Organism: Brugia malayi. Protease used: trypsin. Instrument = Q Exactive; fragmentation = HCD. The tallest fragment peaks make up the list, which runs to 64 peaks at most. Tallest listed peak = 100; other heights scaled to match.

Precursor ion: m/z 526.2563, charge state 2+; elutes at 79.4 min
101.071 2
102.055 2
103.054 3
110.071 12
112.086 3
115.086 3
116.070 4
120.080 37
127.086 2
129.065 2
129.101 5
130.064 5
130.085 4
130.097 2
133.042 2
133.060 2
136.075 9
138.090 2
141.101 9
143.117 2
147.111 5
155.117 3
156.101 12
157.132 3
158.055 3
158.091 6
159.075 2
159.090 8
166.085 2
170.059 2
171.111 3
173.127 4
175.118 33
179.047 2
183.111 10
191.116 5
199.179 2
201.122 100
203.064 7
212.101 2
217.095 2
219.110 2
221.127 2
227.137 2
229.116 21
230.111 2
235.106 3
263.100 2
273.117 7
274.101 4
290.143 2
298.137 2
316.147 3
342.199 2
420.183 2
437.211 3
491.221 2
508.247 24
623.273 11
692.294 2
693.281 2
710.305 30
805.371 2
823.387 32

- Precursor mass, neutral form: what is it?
  The neutral mass is 1050.498 Da, from (m/z − 1.00728) × 2.

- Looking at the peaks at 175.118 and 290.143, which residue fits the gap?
  For a gap of 115.025, the match is aspartate (D), with residue mass 115.027.

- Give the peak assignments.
  175.12 -> y1 +R, 290.14 -> y2 +D, 437.21 -> y3 +F, 508.25 -> y4 +A, 623.27 -> y5 +D, 710.31 -> y6 +S, 823.39 -> y7 +L, 229.12 -> b2 +DI, 342.20 -> b3 +L, 158.09 -> y1-NH3, 273.12 -> y2-NH3, 420.18 -> y3-NH3, 491.22 -> y4-NH3, 692.29 -> y6-H2O, 693.28 -> y6-NH3, 805.37 -> y7-H2O, 201.12 -> a2, 191.12 -> internal AF-CO, 203.06 -> internal SD, 219.11 -> internal AF, 235.11 -> internal FD-CO, 263.10 -> internal FD, 274.10 -> internal SDA, 298.14 -> internal LSD-H2O, 316.15 -> internal LSD, 112.09 -> imm(R-NH3), 120.08 -> imm(F)

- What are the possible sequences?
  DILSDAFDR
Probability: 99%

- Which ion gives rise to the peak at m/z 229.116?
  m/z 229.116 corresponds to b2, i.e. the first 2 residues (DI), charge 1+.

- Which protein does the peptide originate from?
  Bm7074 (Bm7074, A0A0H5S9T2), residues 457 to 465; it is shared, with other genes numbering 1.

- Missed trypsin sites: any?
  None were missed.